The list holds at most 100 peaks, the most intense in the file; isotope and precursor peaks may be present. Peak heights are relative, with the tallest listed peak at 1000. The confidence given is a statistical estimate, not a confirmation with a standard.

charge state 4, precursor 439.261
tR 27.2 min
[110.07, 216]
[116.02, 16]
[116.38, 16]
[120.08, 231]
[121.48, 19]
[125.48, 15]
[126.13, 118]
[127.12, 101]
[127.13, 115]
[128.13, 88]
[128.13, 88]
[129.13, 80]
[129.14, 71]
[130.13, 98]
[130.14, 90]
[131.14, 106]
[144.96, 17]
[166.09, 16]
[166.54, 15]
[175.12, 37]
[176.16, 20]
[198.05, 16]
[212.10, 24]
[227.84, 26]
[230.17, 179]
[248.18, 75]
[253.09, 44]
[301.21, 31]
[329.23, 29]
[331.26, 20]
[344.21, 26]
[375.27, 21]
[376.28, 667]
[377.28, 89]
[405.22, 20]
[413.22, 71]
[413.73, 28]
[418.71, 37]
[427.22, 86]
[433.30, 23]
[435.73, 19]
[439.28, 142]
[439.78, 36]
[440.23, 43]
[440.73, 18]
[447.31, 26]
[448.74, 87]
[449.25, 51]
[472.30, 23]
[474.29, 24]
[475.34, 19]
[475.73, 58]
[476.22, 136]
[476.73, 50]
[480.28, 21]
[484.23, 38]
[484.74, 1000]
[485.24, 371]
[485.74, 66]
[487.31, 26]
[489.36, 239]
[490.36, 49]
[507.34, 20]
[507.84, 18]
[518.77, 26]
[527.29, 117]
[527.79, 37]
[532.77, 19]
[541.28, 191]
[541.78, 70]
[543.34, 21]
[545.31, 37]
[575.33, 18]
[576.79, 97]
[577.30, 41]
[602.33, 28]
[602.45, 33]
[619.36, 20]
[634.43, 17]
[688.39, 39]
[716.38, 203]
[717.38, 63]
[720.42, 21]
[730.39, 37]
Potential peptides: {"[TMT6plex]-VSEGNHDIALIK[TMT6plex]": "almost certain, 99%"}
Mods: a TMT 6/10/11-plex tag on the N-terminus and a TMT 6/10/11-plex tag on K12
Theoretical neutral mass: 1753.0140 Da
Bonds covered: 10 of 11
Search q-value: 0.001
Source protein: Plasma kallikrein (KLKB1, P03952)
Precursor neutral mass: 1753.015 Da
Residues whose order the peaks leave open: S2-E3
Fragment annotation: 110.07 immonium H, 126.13 tag reporter, 127.12 tag reporter, 127.13 tag reporter, 128.13 tag reporter, 128.13 tag reporter, 129.13 tag reporter, 129.14 tag reporter, 130.13 tag reporter, 130.14 tag reporter, 131.14 tag reporter, 230.17 whole tag, 253.09 int(HD), 329.23 b1+, 376.28 y1+, 377.28 y1+ M+1, 418.71 b6-NH3++, 427.22 b6++, 475.73 b7-H2O++, 476.22 b7-NH3++, 476.73 b7-NH3++ M+1, 484.74 b7++, 485.24 b7++ M+1, 485.74 b7++ M+2, 489.36 y2+, 490.36 y2+ M+1, 532.77 b8-NH3++, 541.28 b8++, 541.78 b8++ M+1, 545.31 b3+, 576.79 b9++, 602.33 b4+, 602.45 y3+, 716.38 b5+, 717.38 b5+ M+1

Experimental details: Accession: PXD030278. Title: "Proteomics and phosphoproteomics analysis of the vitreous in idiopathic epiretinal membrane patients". The analysed material came from Homo sapiens. The digest was prepared with trypsin. Which instrument and fragmentation? Orbitrap Exploris 480 and HCD.